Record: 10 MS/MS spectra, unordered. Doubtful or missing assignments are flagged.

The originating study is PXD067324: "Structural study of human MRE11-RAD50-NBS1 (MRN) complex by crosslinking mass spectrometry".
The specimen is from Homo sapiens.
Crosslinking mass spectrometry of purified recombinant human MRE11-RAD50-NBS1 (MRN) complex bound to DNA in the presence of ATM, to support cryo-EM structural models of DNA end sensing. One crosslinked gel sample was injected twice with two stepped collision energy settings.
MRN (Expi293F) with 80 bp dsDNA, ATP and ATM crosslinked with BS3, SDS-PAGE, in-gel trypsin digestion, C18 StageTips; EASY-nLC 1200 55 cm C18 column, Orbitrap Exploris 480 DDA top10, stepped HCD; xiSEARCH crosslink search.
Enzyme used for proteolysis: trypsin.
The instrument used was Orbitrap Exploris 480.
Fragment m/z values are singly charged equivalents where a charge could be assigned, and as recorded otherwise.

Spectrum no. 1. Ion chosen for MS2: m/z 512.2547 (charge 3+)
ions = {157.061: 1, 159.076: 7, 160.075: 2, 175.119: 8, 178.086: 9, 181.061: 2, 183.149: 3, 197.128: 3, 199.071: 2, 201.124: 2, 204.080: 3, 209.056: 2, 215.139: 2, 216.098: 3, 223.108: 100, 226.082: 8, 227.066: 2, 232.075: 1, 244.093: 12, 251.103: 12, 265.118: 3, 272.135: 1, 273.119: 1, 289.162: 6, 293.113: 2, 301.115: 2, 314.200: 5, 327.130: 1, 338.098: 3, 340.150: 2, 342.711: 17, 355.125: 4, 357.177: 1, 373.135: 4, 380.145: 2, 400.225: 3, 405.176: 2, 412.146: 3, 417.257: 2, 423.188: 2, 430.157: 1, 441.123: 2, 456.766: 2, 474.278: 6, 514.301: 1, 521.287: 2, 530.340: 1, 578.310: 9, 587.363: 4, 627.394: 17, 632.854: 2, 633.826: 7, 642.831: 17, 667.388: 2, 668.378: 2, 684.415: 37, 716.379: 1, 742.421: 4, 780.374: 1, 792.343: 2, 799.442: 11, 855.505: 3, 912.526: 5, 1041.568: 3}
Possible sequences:
- SYENELDPLK[Carbamidomethyl]NR (prob. 0.75)
Precursor neutral mass: 1533.742 Da
Interpreted peaks:
y1	175.119
int EN-CO	216.098
a2	223.108
int EN-H2O	226.082
int EN	244.093
b2	251.103
int YE-CO	265.118
y2-NH3	272.135
y2	289.162
int YE	293.113
y5(2+)	342.711
int ENE-H2O	355.125
int NEL	357.177
int ENE	373.135
b3	380.145
y6(2+)	400.225
y7(2+)	456.766
y3	474.278
y8(2+)	521.287
y9(2+)	578.310
y4	587.363
y10-H2O(2+)	633.826
y10(2+)	642.831
y5-NH3	667.388
y5	684.415
y6	799.442
y7	912.526
y8	1041.568

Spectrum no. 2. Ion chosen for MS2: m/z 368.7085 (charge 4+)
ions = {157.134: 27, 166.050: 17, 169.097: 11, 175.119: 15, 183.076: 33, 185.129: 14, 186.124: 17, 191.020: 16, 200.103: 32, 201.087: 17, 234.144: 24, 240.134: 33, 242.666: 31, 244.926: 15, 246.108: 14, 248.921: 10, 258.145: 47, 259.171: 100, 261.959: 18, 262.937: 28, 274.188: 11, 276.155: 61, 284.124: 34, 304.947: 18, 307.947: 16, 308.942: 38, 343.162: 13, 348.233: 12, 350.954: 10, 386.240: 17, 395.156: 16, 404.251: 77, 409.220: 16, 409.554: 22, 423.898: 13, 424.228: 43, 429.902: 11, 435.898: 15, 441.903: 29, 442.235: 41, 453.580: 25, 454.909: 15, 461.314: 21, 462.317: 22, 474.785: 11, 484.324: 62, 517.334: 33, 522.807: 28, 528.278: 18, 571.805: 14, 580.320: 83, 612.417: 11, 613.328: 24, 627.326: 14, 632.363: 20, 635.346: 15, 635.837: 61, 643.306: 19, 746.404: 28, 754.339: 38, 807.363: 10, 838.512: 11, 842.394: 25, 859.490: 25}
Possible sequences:
- IAQDK[Carbamidomethyl]LNDIKEK (prob. 0.75)
Precursor neutral mass: 1470.805 Da
Interpreted peaks:
a2	157.134
b2	185.129
int AQ	200.103
y2-H2O	258.145
y4(2+)	259.171
y2	276.155
int LND	343.162
y3-H2O	386.240
y3	404.251
y10(3+)	429.902
y11(3+)	453.580
y4	517.334
y8(2+)	522.807
int DK[Carbamidomethyl]LN	528.278
y9-NH3(2+)	571.805
y9(2+)	580.320
b5	613.328
y5	632.363
y10-H2O(2+)	635.346
y10-NH3(2+)	635.837
y6	746.404
y7	859.490

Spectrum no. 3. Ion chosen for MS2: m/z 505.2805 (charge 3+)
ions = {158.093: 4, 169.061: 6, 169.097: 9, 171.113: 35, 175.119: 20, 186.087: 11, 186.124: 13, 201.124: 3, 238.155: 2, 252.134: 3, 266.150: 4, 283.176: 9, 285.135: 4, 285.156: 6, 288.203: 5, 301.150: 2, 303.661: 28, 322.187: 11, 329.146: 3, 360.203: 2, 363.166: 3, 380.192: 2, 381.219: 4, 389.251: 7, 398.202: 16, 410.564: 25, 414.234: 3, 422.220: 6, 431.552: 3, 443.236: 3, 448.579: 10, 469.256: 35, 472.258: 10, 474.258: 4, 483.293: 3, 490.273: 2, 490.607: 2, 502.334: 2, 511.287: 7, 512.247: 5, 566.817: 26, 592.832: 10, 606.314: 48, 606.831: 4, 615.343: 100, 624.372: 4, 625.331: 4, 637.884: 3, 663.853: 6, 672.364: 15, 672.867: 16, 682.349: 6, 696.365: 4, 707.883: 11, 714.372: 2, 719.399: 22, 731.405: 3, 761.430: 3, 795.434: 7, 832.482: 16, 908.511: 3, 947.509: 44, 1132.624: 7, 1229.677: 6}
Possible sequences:
- VANPK[Carbamidomethyl]DIIHFFR (prob. 0.90)
PTMs: carbamidomethylation on K5
Theoretical neutral mass: 1512.8201 Da
Precursor error: -0.3 ppm
Precursor neutral mass: 1512.820 Da
Order taken from the database: none
Interpreted peaks:
y1-NH3	158.093
b2	171.113
y1	175.119
int AN	186.087
int PK[Carbamidomethyl]	283.176
int HF	285.135
b3	285.156
int K[Carbamidomethyl]D	301.150
y4(2+)	303.661
y2	322.187
y5(2+)	360.203
int PK[Carbamidomethyl]D	398.202
y9(3+)	410.564
int K[Carbamidomethyl]DI	414.234
y10(3+)	448.579
y3	469.256
y11(3+)	472.258
y7(2+)	474.258
int PK[Carbamidomethyl]DI	511.287
int NPK[Carbamidomethyl]D	512.247
y8(2+)	566.817
y4	606.314
y9-NH3(2+)	606.831
y9(2+)	615.343
int PK[Carbamidomethyl]DII	624.372
y10-NH3(2+)	663.853
y10(2+)	672.364
y10(2+) 13C	672.867
b6	682.349
y11(2+)	707.883
y5	719.399
int PK[Carbamidomethyl]DIIH	761.430
b7	795.434
y6	832.482
y7	947.509
y8	1132.624
y9	1229.677

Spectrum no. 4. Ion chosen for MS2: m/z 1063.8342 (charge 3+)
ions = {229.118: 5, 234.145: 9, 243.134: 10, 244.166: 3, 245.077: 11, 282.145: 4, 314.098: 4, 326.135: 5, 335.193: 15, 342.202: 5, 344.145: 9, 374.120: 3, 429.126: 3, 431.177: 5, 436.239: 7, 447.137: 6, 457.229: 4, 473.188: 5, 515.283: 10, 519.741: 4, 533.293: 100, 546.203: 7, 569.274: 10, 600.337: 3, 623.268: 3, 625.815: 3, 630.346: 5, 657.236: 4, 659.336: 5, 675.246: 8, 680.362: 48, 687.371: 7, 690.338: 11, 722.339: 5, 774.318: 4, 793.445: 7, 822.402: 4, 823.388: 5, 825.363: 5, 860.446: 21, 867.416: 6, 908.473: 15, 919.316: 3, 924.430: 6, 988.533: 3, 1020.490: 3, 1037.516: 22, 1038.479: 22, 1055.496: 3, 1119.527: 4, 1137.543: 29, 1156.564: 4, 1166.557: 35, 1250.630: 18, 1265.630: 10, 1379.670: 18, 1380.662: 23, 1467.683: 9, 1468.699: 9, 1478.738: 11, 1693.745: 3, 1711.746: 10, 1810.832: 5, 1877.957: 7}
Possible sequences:
- N[Deamidated]VTTKNYSEVIEVDESDVEEDIFPTTSK (prob. 0.50)
- NVTTKN[Deamidated]YSEVIEVDESDVEEDIFPTTSK (prob. 0.45)
The peaks do not settle the modification site.
Precursor neutral mass: 3188.481 Da
Interpreted peaks, assuming the first:
int EV	229.118
y2	234.145
int IE	243.134
int DE	245.077
int EVD-H2O	326.135
y3	335.193
int EVI	342.202
int EVD	344.145
int EED	374.120
int VDES	431.177
y4	436.239
int DESD	447.137
int IEVD	457.229
int EVDE	473.188
y5-H2O	515.283
b9(2+)	519.741
y5	533.293
b10(2+)	569.274
b11(2+)	625.815
b6	659.336
y6	680.362
b12(2+)	690.338
y7	793.445
b7	822.402
y8	908.473
y9-NH3	1020.490
y9	1037.516
b9	1038.479
b10-H2O	1119.527
b10	1137.543
y10	1166.557
b11	1250.630
y11	1265.630
b12	1379.670
y12	1380.662
y13	1467.683
b13	1478.738
y15-H2O	1693.745
y15	1711.746
y16	1810.832

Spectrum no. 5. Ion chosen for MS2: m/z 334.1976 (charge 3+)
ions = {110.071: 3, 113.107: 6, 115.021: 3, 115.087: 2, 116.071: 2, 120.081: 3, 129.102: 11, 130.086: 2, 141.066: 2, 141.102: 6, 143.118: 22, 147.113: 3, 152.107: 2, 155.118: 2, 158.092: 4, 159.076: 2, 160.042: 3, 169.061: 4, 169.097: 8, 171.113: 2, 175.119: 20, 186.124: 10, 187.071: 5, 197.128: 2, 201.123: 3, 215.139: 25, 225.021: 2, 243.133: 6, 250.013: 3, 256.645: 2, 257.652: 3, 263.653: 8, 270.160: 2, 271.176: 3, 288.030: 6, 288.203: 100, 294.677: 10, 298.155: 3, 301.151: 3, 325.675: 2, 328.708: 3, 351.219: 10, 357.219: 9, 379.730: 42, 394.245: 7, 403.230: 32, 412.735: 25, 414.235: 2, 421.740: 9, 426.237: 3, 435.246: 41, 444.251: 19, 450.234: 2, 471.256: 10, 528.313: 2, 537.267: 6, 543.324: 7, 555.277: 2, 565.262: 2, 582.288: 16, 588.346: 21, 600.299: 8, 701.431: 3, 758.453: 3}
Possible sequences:
- LEGLK[Carbamidomethyl]DLR (prob. 0.75)
Precursor neutral mass: 999.571 Da
Interpreted peaks:
int GL-CO	143.118
y1-NH3	158.092
int EG-CO	159.076
int EG-H2O	169.061
int GL	171.113
y1	175.119
int EG	187.071
a2	215.139
b2	243.133
y2-NH3	271.176
y2	288.203
y4(2+)	294.677
int K[Carbamidomethyl]D	301.151
y5(2+)	351.219
y6(2+)	379.730
y3	403.230
int LK[Carbamidomethyl]D	414.235
y7-H2O(2+)	435.246
y7(2+)	444.251
int GLK[Carbamidomethyl]D	471.256
y4	588.346
y5	701.431
y6	758.453

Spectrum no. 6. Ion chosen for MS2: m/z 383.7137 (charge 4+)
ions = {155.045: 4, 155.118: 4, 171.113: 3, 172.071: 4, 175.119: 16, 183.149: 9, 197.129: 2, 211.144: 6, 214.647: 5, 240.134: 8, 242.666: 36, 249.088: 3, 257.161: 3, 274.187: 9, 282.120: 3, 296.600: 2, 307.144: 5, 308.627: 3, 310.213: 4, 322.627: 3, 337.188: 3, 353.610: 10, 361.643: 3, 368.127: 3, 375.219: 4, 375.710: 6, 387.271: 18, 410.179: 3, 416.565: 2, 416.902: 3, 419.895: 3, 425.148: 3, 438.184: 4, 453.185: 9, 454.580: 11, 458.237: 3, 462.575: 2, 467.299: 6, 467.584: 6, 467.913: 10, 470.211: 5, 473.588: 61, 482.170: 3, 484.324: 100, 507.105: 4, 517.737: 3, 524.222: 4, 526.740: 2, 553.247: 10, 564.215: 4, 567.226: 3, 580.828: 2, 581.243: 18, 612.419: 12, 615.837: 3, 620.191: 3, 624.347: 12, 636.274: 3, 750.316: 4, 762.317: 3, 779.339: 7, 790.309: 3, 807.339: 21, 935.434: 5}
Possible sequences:
- LGNSH[Carbamidomethyl]QPEKPLVR (prob. 0.55)
- LGNSHQPE[Carbamidomethyl]KPLVR (prob. 0.10)
The peaks do not settle the modification site.
Precursor neutral mass: 1530.826 Da
Interpreted peaks, assuming the first:
b2	171.113
int GN	172.071
y1	175.119
int PL-CO	183.149
int PL	211.144
y4(2+)	242.666
a3	257.161
y2	274.187
int SH[Carbamidomethyl]	282.120
int PLV	310.213
y3	387.271
int SH[Carbamidomethyl]Q	410.179
y10(3+)	416.565
y10(3+) 13C	416.902
int GNSH[Carbamidomethyl]	453.185
y11(3+)	454.580
y4-NH3	467.299
y12(3+)	473.588
y4	484.324
int NSH[Carbamidomethyl]Q	524.222
y9(2+)	580.828
y5	612.419
y10-NH3(2+)	615.837
y10(2+)	624.347

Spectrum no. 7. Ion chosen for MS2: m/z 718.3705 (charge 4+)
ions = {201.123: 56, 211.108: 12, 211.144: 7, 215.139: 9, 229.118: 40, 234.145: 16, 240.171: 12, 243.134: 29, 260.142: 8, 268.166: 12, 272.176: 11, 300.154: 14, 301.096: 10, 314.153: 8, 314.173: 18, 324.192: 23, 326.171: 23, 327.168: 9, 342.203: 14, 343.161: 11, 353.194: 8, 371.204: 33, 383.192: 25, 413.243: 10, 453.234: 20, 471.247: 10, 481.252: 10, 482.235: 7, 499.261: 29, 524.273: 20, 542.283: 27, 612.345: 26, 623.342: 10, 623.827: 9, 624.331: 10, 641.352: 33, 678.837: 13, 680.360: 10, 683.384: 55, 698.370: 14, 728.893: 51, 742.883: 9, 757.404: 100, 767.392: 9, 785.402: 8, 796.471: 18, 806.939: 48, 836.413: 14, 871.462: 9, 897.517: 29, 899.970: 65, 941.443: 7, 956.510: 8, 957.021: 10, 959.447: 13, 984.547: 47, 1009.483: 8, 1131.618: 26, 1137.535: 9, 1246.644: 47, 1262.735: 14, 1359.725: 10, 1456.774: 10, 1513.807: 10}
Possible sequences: not identified
Precursor neutral mass: 2869.453 Da

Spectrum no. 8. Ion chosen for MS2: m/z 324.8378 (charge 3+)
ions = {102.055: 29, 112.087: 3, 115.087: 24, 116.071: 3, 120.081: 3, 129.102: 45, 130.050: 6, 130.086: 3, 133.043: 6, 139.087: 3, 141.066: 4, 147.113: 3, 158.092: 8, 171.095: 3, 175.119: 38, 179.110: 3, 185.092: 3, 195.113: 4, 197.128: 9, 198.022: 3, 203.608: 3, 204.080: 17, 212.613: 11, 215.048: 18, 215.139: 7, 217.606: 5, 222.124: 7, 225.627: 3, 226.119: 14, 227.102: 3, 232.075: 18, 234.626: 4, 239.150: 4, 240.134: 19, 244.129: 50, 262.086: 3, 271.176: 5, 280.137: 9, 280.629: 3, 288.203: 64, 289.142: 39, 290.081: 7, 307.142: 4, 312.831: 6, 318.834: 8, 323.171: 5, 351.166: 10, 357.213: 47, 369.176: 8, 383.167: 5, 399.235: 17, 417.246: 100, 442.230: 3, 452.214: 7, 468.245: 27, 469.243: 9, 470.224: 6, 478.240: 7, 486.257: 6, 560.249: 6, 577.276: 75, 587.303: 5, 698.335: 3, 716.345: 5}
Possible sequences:
- QKETELN[Ammonia-loss]K (prob. 0.75)
Precursor neutral mass: 971.492 Da
Interpreted peaks:
imm. E	102.055
b2-H2O(2+)	120.081
y1-H2O	129.102
y1-NH3	130.086
y1	147.113
y3(2+)	179.110
b3-NH3(2+)	185.092
y2-H2O	226.119
y2-NH3	227.102
y4-H2O(2+)	234.626
b2-H2O	239.150
b2-NH3	240.134
y2	244.129
parent-H2O(3+)	318.834
y3	357.213
b3-NH3	369.176
y4-H2O	468.245
b4-H2O	469.243
b4-NH3	470.224
y4	486.257
y5	587.303
y6-H2O	698.335
y6	716.345

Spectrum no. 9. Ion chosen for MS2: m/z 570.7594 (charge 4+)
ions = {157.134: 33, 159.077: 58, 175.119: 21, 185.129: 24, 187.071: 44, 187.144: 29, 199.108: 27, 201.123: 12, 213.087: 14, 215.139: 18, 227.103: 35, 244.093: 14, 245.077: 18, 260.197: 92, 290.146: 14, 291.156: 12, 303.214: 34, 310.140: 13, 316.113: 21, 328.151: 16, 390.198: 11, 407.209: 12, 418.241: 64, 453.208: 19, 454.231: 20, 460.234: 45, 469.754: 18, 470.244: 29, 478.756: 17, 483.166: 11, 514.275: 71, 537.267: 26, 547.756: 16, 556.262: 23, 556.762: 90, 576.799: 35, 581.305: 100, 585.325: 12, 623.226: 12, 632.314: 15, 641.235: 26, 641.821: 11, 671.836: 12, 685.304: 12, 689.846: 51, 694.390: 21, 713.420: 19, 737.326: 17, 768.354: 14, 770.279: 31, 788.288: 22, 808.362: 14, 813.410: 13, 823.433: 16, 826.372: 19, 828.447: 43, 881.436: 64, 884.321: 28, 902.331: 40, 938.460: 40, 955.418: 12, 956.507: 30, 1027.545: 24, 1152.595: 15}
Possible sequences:
- EM[Oxidation]SHSAENPETLDEIYN[Deamidated]RK (prob. 0.80)
- EMSH[Oxidation]SAENPETLDEIYN[Deamidated]RK (prob. 0.20)
The peaks do not settle the modification site.
Precursor neutral mass: 2279.008 Da
Interpreted peaks, assuming the first:
b2-CH4SO	213.087
y4(2+)	291.156
y2	303.214
int PET-H2O	310.140
int PET	328.151
y3	418.241
y11(3+)	460.234
b4-H2O	483.166
int PETLD	556.262
y9(2+)	576.799
y4	581.305
y10-H2O(2+)	632.314
b6-H2O	641.235
int PETLDE	685.304
y11(2+)	689.846
y5	694.390
b7-H2O	770.279
b7	788.288
y6	823.433
b8-H2O	884.321
b8	902.331
y7	938.460
y9	1152.595

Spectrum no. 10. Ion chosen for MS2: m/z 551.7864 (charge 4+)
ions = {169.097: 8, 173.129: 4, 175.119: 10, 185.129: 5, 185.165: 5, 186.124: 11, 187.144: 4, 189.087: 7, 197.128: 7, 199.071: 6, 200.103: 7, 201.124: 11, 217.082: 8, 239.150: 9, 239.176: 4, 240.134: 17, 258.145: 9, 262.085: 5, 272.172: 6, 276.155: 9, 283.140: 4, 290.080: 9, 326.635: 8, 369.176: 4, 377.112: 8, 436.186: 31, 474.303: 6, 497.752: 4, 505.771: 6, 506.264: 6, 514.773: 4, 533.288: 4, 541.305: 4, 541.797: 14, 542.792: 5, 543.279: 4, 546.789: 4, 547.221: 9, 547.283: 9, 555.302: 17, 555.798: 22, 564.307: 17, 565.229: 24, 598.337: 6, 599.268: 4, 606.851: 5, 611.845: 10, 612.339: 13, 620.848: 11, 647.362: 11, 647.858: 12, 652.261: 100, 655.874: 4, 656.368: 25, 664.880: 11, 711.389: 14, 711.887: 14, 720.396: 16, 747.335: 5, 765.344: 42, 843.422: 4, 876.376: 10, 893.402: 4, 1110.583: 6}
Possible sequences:
- QKETELNK[Carbamidomethyl]VIAQLSEC[Carbamidomethyl]EK (prob. 0.90)
PTMs: carbamidomethylation on K8 and carbamidomethylation on C16
Theoretical neutral mass: 2203.1154 Da
Precursor error: +0.5 ppm
Precursor neutral mass: 2203.116 Da
Order taken from the database: Q1-N7, E17-K18
Interpreted peaks:
int LS-CO	173.129
int IA	185.129
int SE-CO	189.087
int SE-H2O	199.071
int AQ	200.103
int LS	201.124
int SE	217.082
b2-H2O	239.150
b2-NH3	240.134
y2-H2O	258.145
int EC[Carbamidomethyl]-CO	262.085
y2	276.155
int EC[Carbamidomethyl]	290.080
y5(2+)	326.635
b3-NH3	369.176
int SEC[Carbamidomethyl]	377.112
y3	436.186
b8-H2O(2+)	505.771
b8-NH3(2+)	506.264
b8(2+)	514.773
y4-H2O	547.221
parent-H2O(4+)	547.283
b9-H2O(2+)	555.302
b9-NH3(2+)	555.798
b9(2+)	564.307
y4	565.229
b5-NH3	599.268
b10-H2O(2+)	611.845
b10-NH3(2+)	612.339
b10(2+)	620.848
b11-H2O(2+)	647.362
b11-NH3(2+)	647.858
y5	652.261
b11(2+)	656.368
b12-H2O(2+)	711.389
b12-NH3(2+)	711.887
b12(2+)	720.396
y6-H2O	747.335
y6	765.344
b7	843.422
y7-NH3	876.376
y7	893.402
b9-NH3	1110.583